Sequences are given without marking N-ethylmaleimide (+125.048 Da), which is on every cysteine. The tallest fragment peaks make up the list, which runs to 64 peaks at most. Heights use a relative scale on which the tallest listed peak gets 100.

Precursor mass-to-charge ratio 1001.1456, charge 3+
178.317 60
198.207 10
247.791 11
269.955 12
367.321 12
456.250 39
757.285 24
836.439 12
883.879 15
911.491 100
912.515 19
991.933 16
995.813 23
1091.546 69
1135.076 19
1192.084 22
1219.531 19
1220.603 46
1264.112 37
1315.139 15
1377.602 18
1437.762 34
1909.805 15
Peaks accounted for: 456.25 y9++, 836.44 y17++, 911.49 y9, 1091.55 y21++, 1192.08 y23++, 1220.60 y24++, 1264.11 y25++, 1437.76 y15
Interpretation: TASNTSGNSPYYSPHPASSALPPSSPTLGR
Probability: 0.90
Mods: none
Elemental formula: C129H197N37O46
Calculated mass: 3000.4213 Da
Explained intensity: 56%
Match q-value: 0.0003
Precursor neutral mass: 3000.415 Da
Order taken from the database: T1-T5, N8-S9, P10-S13, P14-H15, P16-L21, P22-R30

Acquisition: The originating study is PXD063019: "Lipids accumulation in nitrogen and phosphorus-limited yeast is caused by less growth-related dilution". Species in the dataset: Yarrowia lipolytica and Rhodotorula toruloides. Experimental condition: strain: IFO0880; material: cells; method: label-free data-dependent acquisition, Orbitrap Fusion Lumos. Digest: trypsin. Acquired with HCD fragmentation.